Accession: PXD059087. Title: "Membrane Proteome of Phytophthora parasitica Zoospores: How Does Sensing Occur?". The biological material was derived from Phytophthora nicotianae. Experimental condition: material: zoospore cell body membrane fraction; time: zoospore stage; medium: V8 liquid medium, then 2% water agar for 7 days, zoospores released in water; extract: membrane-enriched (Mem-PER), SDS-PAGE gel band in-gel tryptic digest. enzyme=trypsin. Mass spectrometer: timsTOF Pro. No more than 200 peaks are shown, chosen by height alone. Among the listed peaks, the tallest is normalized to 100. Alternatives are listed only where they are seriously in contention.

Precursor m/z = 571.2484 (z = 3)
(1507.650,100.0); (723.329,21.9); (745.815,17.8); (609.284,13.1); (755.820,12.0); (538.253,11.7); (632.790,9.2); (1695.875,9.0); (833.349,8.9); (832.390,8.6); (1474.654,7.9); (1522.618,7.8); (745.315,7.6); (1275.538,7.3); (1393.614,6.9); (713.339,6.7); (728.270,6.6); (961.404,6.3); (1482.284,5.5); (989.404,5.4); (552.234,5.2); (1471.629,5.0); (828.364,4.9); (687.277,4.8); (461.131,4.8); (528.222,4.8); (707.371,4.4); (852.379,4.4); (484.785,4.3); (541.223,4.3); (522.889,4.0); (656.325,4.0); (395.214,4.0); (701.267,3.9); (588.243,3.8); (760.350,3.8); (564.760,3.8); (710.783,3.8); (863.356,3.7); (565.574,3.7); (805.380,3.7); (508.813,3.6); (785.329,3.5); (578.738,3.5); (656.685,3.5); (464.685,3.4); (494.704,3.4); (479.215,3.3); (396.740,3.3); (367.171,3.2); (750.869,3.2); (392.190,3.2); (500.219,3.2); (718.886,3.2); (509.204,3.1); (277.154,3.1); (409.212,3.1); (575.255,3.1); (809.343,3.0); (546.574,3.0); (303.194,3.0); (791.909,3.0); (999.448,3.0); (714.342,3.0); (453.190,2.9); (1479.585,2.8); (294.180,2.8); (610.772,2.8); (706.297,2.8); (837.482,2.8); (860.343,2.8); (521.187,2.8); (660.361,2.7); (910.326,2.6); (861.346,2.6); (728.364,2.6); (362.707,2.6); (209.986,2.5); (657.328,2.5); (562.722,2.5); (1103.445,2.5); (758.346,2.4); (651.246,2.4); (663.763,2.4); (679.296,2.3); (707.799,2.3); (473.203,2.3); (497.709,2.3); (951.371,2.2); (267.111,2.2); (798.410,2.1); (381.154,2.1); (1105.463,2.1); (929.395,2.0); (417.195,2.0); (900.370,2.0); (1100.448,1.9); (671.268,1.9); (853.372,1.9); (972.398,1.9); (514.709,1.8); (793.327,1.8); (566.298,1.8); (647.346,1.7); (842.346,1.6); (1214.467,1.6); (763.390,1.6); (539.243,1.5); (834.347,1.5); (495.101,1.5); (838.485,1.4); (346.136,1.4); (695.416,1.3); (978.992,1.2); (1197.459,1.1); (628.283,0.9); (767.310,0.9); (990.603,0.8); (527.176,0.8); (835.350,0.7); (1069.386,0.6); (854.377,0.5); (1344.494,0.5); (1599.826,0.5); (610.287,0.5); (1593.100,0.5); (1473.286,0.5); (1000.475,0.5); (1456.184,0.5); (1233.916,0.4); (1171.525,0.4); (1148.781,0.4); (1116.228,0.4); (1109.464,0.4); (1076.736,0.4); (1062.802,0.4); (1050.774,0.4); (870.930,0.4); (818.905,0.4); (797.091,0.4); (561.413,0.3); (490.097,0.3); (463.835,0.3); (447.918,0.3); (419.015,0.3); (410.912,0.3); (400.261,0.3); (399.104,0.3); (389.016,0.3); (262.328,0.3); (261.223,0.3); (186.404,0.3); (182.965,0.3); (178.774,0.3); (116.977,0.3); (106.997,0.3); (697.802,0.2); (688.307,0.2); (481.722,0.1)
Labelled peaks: y_12 1507.650, y_6 723.329, y_12-NH3^2 745.815, y_5 609.284, y_4 538.253, y_10^2 632.790, y_12-H2O^2 745.315, y_11 1393.614, b_8 989.404, b_9^2 552.234, FNEH internal 528.222, y_7 852.379, b_12-NH3^2 701.267, precursor-NH3^3 565.574, b_10-H2O^2 578.738, y_3-NH3 392.190, y_8^2 500.219, y_2-NH3 277.154, y_3 409.212, y_8 999.448, y_2 294.180, y_6-NH3 706.297, b_9 1103.445, EH internal 267.111, NEH internal 381.154, b_8-NH3 972.398, b_7-H2O 842.346, y_5 iso1 610.287, y_11-H2O^2 688.307
Sequences that fit:
* GFNEHQFENAEDFK (confidence 99%)
Theoretical neutral mass: 1710.7274 Da; Bond coverage: 10 of 13; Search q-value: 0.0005; Neutral mass: 1710.723 Da; Residues whose order the peaks leave open: G1-F2, H5-Q6, F13-K14